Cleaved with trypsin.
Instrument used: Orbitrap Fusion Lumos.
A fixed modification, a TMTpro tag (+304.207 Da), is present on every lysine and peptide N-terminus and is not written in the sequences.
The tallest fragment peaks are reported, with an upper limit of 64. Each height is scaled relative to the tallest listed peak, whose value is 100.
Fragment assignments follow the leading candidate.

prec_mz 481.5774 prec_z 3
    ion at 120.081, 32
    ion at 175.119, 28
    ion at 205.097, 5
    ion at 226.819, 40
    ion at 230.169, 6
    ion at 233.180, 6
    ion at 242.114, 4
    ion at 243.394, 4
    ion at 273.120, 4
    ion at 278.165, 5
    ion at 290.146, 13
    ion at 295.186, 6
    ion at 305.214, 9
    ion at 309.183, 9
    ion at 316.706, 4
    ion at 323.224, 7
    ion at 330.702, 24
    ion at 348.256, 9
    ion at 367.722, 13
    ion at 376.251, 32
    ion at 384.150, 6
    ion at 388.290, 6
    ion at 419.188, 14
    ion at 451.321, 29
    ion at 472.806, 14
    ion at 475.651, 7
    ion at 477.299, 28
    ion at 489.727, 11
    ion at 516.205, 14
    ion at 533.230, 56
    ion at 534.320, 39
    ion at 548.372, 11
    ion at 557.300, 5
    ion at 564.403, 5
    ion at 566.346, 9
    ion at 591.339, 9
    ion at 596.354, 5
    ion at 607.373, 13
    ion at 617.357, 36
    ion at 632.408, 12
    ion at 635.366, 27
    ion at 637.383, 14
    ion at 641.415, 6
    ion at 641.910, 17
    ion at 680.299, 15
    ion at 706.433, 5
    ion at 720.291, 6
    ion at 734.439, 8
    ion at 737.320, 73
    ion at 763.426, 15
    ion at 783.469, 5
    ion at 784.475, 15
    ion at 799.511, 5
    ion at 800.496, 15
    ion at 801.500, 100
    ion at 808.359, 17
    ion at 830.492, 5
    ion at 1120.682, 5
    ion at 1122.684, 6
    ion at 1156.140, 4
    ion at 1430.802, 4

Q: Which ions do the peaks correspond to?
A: 175.119 [y1+], 290.146 [y2+], 419.188 [y3+], 533.230 [y4+], 680.299 [y5+], 737.320 [y6+], 808.359 [y7+], 376.251 [b1+], 477.299 [b2+], 534.320 [b3+], 635.366 [b4+], 763.426 [b6+], 273.120 [y2-NH3+], 516.205 [y4-NH3+], 720.291 [y6-NH3+], 617.357 [b4-H2O+], 348.256 [a1+], 607.373 [a4+], 205.097 [internal-GF], 120.081 [Imm-F], 305.214 [tag ion]

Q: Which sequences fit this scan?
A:
- ATGTAGFNEDR	0.99

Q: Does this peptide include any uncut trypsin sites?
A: It has none.

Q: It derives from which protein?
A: Hypothetical abductin-like protein (Bd0834, Q6MPL5), residues 532 to 542.

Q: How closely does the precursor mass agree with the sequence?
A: Calc. m/z 481.5780, error -1.3 ppm.

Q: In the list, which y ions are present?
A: y1, y2, y3, y4, y5, y6 and y7.